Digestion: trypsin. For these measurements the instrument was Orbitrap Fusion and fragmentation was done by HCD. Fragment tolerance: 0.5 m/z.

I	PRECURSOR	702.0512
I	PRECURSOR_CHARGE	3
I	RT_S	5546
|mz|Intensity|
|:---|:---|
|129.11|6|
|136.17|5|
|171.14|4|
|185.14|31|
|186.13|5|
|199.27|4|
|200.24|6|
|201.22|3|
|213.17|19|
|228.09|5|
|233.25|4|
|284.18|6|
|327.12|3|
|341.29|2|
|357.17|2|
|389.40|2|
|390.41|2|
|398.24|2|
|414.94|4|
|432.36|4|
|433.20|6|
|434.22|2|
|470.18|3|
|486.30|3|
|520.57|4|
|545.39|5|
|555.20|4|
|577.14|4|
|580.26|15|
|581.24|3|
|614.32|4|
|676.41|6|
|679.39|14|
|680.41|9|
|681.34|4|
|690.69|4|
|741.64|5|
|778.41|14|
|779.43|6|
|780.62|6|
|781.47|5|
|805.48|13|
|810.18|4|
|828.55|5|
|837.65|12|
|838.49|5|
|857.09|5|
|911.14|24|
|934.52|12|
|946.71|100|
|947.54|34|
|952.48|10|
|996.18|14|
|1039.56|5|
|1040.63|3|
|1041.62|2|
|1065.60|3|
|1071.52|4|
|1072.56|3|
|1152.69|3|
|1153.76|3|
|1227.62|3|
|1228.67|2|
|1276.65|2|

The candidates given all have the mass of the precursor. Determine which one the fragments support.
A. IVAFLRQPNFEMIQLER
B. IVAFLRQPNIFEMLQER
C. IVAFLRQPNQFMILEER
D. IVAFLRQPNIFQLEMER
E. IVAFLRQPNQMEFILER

Final answer: B, IVAFLRQPNIFEMLQER. b and y ion matches: 14 for A, 20 for B, 14 for C, 17 for D and 13 for E.

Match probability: 99%
Matched peaks:
432.36  y3
545.39  y4
676.41  y5
805.48  y6
952.48  y7
1065.60  y8
1276.65  y10
837.65  y13++
911.14  y14++
946.71  y15++
996.18  y16++
213.17  b2
284.18  b3
828.55  b7
414.94  b7++
1039.56  b9
1152.69  b10
780.62  b13++
934.52  y7-H2O
185.14  a2
1040.63  b9 iso1